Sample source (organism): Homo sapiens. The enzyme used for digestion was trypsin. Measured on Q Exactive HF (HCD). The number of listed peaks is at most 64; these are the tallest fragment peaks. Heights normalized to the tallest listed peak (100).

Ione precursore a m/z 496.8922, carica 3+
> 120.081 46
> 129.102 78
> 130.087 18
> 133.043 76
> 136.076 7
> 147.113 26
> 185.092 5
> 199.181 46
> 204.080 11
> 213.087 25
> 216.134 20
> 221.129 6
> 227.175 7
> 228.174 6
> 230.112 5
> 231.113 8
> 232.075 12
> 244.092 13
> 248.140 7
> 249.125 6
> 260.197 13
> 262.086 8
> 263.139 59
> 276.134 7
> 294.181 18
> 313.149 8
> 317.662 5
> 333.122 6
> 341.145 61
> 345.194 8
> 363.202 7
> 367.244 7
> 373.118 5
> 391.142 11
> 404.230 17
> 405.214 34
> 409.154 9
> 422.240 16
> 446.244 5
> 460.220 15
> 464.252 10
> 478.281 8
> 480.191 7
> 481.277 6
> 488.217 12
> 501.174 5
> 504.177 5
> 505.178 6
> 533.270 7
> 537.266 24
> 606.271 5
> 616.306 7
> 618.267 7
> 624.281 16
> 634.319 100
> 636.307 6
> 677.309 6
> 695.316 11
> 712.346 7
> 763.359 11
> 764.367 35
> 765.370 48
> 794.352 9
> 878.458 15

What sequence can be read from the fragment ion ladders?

The precursor is at m/z 496.8922, its charge is 3+, and its neutral mass is 1487.655 Da.

Reading from the C-terminal end, the y series starts at water plus a proton (19.018):
y1 147.113: +128.095 = K
y2 294.181: +147.068 = F
y3 422.240: +128.059 = Q
y4 537.266: +115.026 = D
y5 634.319: +97.053 = P
y6 794.352: +160.033 = C(+57.02)
What is left from the last y ion to MH+: 694.31 = a gap, not read here

Starting from a proton (1.007), the b series reads from the N-terminus:
b2 216.134: +215.127 = perhaps K + S (order unknown)
b3 363.202: +147.068 = F
b4 464.252: +101.050 = T
b5 624.281: +160.029 = C(+57.02)
b6 695.316: +71.035 = A

Putting the steps together: {215.127}FTC(cam)AC(cam)PDQFK. This is not a full sequence.

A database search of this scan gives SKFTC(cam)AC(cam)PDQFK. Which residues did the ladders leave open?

215.127 Da is SK, whose residues add up to 215.127.
Total: 1487.654 Da calculated, 1487.655 Da from the precursor.

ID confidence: 99%
Assignments: imm. F 120.081; y1-H2O 129.102; y1-NH3 130.087; imm. C(cam) 133.043; y1 147.113; b2 216.134; y2 294.181; y5²⁺ 317.662; int TC(cam)A 333.122; int PDQ 341.145; b3-H2O 345.194; b3 363.202; int C(cam)PD 373.118; int FTC(cam)-H2O 391.142; y3-H2O 404.230; y3-NH3 405.214; int FTC(cam) 409.154; y3 422.240; b4-H2O 446.244; b4 464.252; int FTC(cam)A 480.191; int PDQF 488.217; int C(cam)PDQ 501.174; y4 537.266; b5-H2O 606.271; y5-H2O 616.306; b5 624.281; y5 634.319; b6-H2O 677.309; b6 695.316; y6 794.352